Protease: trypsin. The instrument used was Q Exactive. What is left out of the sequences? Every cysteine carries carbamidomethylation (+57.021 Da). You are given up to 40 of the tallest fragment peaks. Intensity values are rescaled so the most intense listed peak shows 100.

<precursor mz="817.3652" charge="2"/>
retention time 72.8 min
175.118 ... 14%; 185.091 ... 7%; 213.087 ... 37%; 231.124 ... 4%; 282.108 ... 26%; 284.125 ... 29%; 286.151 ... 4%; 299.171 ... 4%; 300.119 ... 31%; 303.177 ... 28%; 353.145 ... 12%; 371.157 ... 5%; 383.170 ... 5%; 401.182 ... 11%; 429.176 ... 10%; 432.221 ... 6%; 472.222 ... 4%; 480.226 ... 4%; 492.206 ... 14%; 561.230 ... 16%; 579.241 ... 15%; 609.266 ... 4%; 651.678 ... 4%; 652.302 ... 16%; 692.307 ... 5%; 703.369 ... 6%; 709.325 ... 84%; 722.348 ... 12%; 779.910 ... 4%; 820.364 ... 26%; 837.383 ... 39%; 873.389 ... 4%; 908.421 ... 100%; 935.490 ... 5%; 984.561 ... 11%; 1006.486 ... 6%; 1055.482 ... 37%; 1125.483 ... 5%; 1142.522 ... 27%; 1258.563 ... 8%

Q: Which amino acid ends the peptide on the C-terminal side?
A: R, arginine.

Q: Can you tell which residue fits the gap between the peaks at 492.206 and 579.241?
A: Difference 87.035, in line with serine (S) (residue mass 87.032).

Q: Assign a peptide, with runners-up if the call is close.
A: (-17.03)-QPAPDSFAQGGYEQR
Reliability: almost certain
Other contenders: -

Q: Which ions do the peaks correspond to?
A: {"175.118": "y1", "185.091": "internal PD-CO", "213.087": "internal PD", "282.108": "internal PDS-H2O", "284.125": "internal APD", "286.151": "y2-NH3", "300.119": "internal PDS", "303.177": "y2", "371.157": "internal APDS", "432.221": "y3", "492.206": "b5", "561.230": "b6-H2O", "579.241": "b6", "652.302": "y5", "692.307": "y6-NH3", "709.325": "y6", "820.364": "y7-NH3", "837.383": "y7", "908.421": "y8", "1055.482": "y9", "1125.483": "y10-NH3", "1142.522": "y10"}

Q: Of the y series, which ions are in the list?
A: y1, y2, y3, y5, y6, y7, y8, y9 and y10.

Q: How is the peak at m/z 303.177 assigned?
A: The peak at m/z 303.177 comes from y2, that is, the last 2 residues (QR), charge 1+.

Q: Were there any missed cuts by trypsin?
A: No site was missed.